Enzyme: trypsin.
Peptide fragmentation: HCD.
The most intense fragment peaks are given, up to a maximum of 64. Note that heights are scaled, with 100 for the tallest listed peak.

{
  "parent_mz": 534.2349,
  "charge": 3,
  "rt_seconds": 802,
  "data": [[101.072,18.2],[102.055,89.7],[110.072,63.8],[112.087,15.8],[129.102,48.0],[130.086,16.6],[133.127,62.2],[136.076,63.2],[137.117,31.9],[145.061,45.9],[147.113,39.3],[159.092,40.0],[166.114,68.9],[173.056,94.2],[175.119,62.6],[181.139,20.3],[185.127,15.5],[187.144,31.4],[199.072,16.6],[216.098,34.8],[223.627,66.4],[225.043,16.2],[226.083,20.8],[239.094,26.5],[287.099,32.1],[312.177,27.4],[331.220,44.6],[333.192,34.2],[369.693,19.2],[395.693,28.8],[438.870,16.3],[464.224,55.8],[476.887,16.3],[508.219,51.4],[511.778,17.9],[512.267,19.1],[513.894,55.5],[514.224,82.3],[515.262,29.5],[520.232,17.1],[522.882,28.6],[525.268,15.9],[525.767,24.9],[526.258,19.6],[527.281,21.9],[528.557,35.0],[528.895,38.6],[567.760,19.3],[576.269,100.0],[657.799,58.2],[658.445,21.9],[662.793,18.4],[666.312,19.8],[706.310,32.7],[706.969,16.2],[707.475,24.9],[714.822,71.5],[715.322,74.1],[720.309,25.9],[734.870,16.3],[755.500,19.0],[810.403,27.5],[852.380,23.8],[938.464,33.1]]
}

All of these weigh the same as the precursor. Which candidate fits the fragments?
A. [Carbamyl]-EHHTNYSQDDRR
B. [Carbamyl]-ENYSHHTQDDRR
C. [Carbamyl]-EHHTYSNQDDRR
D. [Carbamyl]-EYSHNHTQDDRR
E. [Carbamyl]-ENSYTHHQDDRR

(B)

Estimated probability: 99%
Fragment ions: 175.119 -> y1, 331.220 -> y2, 166.114 -> y2²⁺, 223.627 -> y3²⁺, 395.693 -> y6²⁺, 464.224 -> y7²⁺, 576.269 -> y9²⁺, 657.799 -> y10²⁺, 438.870 -> y10³⁺, 714.822 -> y11²⁺, 476.887 -> y11³⁺, 173.056 -> b1, 287.099 -> b2, 567.760 -> y9-NH3²⁺, 706.310 -> y11-NH3²⁺, 145.061 -> a1, 528.557 -> p-NH3³⁺, 101.072 -> imm Q, 102.055 -> imm E, 110.072 -> imm H, 112.087 -> imm R-NH3, 136.076 -> imm Y, 528.895 -> p-NH3³⁺ iso1, 715.322 -> y11²⁺ iso1